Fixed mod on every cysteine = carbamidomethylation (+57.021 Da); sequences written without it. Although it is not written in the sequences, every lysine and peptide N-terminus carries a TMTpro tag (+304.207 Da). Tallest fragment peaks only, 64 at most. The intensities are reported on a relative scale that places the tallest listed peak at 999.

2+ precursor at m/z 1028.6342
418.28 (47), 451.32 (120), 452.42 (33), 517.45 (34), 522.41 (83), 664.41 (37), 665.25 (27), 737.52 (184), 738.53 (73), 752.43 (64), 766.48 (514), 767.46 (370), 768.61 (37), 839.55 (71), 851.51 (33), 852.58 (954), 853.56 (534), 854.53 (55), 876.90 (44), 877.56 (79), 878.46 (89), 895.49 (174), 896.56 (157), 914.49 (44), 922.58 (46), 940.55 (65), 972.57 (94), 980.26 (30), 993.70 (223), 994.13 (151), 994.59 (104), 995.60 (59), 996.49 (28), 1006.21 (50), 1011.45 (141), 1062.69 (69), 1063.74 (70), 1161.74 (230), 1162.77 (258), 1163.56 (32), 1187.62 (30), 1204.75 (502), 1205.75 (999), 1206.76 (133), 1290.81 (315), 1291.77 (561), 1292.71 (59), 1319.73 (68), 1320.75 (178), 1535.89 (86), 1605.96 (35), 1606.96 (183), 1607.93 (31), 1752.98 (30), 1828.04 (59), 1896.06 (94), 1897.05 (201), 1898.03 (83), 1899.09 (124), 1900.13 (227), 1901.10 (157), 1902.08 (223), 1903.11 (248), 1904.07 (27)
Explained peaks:
852.58  b2
853.56  b2 isotope
766.48  y4
1204.75  y8
1290.81  b6
1161.74  b5
737.52  b1
895.49  y5
451.32  y1
994.59  y6
878.46  y5-NH3
522.41  y2
877.56  y5-H2O
738.53  b1 isotope
1062.69  b4
1319.73  y9
995.60  y6 isotope
1605.96  b9
452.42  y1 isotope
1187.62  y8-NH3
Ranked matches:
1) KDPLVEPFAK - 0.99
From protein: Sugar ABC transporter, sugar-binding protein (KY5_1999c, A0A291Q6B2) | Taxon: Streptomyces formicae

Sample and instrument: The sample analysed here came from Streptomyces formicae. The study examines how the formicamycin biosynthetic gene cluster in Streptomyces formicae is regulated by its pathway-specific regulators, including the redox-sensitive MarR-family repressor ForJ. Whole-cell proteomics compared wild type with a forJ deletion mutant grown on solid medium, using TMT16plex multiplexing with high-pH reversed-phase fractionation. Sample details: material: whole-cell biomass; medium: SFM agar; time: 5 days growth. enzyme=trypsin. The mass spectrometer used was Orbitrap Eclipse, with CID as the fragmentation method. The fragment scans are low resolution (about ±0.5 m/z).